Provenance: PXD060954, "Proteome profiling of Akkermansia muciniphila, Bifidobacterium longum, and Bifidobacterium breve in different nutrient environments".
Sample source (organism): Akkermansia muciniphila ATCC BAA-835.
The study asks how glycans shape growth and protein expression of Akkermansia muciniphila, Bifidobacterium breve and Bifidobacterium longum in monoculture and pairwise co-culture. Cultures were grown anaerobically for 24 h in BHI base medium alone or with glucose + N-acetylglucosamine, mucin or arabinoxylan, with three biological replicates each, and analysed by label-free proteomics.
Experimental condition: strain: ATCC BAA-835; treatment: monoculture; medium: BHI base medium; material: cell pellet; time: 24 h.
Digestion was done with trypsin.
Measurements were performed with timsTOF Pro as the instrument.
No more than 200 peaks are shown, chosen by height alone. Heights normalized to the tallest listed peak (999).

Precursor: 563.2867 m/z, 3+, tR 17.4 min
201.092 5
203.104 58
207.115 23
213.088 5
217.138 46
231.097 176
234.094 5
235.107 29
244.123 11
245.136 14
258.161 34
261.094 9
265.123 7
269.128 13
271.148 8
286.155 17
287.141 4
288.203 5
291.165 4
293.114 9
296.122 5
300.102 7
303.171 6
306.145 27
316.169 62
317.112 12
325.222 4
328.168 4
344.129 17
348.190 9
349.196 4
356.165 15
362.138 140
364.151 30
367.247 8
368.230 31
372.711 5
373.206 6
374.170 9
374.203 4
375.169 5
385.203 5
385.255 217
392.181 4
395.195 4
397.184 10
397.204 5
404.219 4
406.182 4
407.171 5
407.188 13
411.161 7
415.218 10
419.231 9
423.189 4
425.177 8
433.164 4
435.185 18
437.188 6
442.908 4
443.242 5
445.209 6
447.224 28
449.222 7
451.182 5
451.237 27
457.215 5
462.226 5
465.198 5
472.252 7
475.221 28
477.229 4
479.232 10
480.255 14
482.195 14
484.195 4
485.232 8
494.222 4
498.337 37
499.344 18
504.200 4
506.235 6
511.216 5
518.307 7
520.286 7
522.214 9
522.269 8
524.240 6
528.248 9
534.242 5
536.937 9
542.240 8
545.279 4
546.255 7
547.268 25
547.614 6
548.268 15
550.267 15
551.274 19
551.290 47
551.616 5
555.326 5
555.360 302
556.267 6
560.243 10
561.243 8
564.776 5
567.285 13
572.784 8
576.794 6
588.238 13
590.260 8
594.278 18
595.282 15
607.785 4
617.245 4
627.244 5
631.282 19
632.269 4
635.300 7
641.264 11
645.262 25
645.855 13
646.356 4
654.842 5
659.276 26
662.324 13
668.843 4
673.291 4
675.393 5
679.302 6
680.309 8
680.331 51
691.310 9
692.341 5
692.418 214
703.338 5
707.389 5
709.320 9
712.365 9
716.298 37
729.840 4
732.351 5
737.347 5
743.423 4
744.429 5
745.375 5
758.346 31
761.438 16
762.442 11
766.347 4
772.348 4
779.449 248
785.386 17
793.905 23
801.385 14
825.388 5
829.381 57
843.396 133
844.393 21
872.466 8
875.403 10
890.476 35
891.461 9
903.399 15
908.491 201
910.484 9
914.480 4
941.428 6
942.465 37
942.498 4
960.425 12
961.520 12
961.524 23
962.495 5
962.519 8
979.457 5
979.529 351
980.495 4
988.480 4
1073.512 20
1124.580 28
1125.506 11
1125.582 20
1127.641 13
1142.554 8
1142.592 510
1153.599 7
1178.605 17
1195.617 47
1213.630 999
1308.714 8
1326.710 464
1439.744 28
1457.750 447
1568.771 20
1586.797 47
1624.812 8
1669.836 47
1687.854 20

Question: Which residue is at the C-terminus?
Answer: R, arginine.

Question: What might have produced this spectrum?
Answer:
  TEMIAYAESHGIPIR (0.99)

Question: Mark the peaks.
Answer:
288.203  y2 +IR
385.255  y3 +P
498.337  y4 +I
555.360  y5 +G
692.418  y6 +H
779.449  y7 +S
908.491  y8 +E
979.529  y9 +A
1142.592  y10 +Y
1213.630  y11 +A
1326.710  y12 +I
442.908  y12+++
1457.750  y13 +M
1586.797  y14 +E
793.905  y14++
231.097  b2 +TE
362.138  b3 +M
475.221  b4 +I
546.255  b5 +A
709.320  b6 +Y
367.247  y3-H2O
368.230  y3-NH3
675.393  y6-NH3
761.438  y7-H2O
890.476  y8-H2O
891.461  y8-NH3
961.520  y9-H2O
962.495  y9-NH3
1124.580  y10-H2O
1195.617  y11-H2O
1308.714  y12-H2O
1439.744  y13-H2O
1568.771  y14-H2O
785.386  y14-NH3++
213.088  b2-H2O
344.129  b3-H2O
457.215  b4-H2O
528.248  b5-H2O
691.310  b6-H2O
203.104  a2
447.224  a4
235.107  int(AY)
306.145  int(AYA)
316.169  int(MIA)
348.190  int(IAY)
356.165  int(EMI-H2O)
364.151  int(YAE)
374.170  int(EMI)
411.161  int(ESHG)
425.177  int(AESH)
435.185  int(AYAE)
445.209  int(EMIA)
451.182  int(YAES)
479.232  int(MIAY)
349.196  int(IAY) 13C
443.242  y12+++ 13C
499.344  y4 13C
762.442  y7-H2O 13C
962.519  y9-H2O 13C
1125.582  y10-H2O 13C